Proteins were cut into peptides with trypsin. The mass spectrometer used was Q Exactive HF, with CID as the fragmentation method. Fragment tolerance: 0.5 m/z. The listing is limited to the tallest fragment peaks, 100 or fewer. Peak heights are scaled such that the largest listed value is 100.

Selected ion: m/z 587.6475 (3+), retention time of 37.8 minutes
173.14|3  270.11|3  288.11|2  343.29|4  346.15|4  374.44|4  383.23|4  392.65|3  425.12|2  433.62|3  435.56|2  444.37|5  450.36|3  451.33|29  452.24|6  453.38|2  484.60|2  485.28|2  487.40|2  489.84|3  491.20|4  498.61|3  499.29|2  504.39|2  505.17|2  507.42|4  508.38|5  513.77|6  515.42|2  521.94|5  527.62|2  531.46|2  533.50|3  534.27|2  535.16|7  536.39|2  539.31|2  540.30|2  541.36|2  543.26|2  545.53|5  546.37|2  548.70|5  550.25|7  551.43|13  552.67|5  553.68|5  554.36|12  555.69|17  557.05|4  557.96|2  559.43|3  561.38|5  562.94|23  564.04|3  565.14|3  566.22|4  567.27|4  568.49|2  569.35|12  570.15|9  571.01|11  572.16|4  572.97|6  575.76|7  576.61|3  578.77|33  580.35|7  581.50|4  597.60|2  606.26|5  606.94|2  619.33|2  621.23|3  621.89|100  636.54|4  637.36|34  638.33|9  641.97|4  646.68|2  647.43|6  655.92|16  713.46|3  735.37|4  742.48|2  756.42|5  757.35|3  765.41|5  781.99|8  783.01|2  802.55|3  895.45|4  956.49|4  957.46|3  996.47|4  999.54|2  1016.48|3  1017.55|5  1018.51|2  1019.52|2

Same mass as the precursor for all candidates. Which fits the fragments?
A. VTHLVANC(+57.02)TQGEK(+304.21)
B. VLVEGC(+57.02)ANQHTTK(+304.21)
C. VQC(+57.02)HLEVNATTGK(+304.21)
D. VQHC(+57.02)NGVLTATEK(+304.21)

Choice A (VTHLVANC(+57.02)TQGEK(+304.21)). Matching the b and y ions to the spectrum gives 17 for A, 5 for B, 9 for C and 8 for D.

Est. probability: 99%
Fragment annotation:
173.14	a2
451.33	y1
452.24	y1 iso1
513.77	y6++
550.25	b5
562.94	b10++
571.01	y7++
580.35	y2
606.26	y8++
619.33	y3-H2O
637.36	y3
638.33	y3 iso1
655.92	b12++ or y9++
735.37	b7
765.41	y4
895.45	b8
996.47	b9